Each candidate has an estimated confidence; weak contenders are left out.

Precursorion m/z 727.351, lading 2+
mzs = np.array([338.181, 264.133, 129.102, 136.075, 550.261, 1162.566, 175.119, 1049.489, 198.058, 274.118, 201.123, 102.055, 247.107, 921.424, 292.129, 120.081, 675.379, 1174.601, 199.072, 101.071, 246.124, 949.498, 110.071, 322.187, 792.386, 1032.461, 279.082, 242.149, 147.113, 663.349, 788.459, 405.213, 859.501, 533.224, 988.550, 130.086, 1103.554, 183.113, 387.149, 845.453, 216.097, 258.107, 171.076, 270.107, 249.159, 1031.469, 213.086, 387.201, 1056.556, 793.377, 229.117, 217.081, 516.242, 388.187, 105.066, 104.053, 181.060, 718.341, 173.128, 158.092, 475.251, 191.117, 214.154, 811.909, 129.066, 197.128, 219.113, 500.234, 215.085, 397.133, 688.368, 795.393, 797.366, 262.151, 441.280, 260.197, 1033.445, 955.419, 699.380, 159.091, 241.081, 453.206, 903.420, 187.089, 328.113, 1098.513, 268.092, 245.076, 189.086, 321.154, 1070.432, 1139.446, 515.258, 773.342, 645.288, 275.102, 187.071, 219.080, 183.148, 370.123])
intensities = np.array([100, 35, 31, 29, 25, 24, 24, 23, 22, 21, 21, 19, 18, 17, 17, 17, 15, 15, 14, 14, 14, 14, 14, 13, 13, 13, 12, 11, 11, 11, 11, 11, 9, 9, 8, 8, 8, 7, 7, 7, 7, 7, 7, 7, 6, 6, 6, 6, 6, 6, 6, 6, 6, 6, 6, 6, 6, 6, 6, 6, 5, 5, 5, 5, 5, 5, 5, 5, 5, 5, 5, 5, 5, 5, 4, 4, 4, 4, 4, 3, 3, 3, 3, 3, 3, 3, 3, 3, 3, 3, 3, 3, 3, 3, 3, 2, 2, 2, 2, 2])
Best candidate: QYIQEEIPDYR, probability 99%
Mods: none; Elemental formula: C65H96N16O22; Theoretical neutral mass: 1452.6885 Da; Bonds covered: 9 of 10; Protein match: Phosphoribosyl pyrophosphate synthase-associated protein 2 (PRPSAP2, O60256); Protein positions: 171-181; Taxon: Homo sapiens
What each peak is: 101.07: a1, 102.06: imm E, 136.08: imm Y, 158.09: y1-NH3, 175.12: y1, 213.09: int. PD, 214.15: int. IQ-CO, 242.15: int. IQ, 258.11: int. QE, 264.13: a2, 274.12: b2-H2O, 275.10: b2-NH3, 292.13: b2, 321.15: y2-NH3, 338.18: y2, 387.15: int. QEE, 387.20: b3-H2O, 388.19: b3-NH3, 405.21: b3, 453.21: y3, 500.23: int. IQEE, 515.26: b4-H2O, 516.24: b4-NH3, 550.26: y4, 645.29: b5-NH3, 663.35: y5, 718.34: prec-H2O²⁺, 773.34: b6-H2O, 792.39: y6, 903.42: y7-H2O, 921.42: y7, 1031.47: y8-H2O, 1032.46: y8-NH3, 1049.49: y8, 1098.51: b9-H2O, 1162.57: y9

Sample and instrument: Species sampled: Homo sapiens. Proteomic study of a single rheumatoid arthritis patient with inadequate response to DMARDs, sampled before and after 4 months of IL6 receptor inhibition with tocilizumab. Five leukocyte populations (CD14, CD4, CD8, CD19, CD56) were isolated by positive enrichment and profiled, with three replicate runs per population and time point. Recorded for this sample: clinical group: rheumatoid arthritis; material: CD4+ T cells; treatment: tocilizumab; time: 4 months; method: LC-MS/MS Q Exactive. Fragmentation = HCD.